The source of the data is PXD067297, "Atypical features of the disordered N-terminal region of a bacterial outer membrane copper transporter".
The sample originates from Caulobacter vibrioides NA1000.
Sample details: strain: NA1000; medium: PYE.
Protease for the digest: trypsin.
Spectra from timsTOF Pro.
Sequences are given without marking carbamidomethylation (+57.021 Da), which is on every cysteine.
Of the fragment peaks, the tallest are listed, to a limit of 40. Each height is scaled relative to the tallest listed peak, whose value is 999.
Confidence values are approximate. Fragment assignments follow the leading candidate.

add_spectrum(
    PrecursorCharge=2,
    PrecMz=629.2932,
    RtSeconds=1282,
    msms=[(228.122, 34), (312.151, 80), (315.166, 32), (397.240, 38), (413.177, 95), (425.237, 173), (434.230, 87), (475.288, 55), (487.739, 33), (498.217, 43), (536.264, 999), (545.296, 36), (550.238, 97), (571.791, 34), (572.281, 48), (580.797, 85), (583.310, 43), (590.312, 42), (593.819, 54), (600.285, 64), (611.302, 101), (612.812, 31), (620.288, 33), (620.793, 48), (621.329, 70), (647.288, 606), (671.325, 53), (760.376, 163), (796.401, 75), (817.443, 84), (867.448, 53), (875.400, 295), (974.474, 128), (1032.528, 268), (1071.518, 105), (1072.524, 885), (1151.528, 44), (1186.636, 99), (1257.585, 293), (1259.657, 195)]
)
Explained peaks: 413.177 is y4, 550.238 is y5 +H, 647.288 is y6 +P, 760.376 is y7 +L, 875.400 is y8 +D, 974.474 is y9 +V, 487.739 is y9++, 1071.518 is y10 +P, 536.264 is y10++, 571.791 is y11++ +A, 498.217 is b5, 611.302 is b6 +L, 583.310 is a6, 620.288 is p-H2O++, 620.793 is p-NH3++, 1257.585 is p, 425.237 is int PVDL
Possible sequences:
* DAPVDLPHHAGE (prob. 0.99)
Mods: none
Calculated monoisotopic mass: 1256.5786 Da
Error: -5.3 ppm
Matched intensity: 57%
Cleavages seen: 8 of 11
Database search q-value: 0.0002
Protein's organism: Caulobacter vibrioides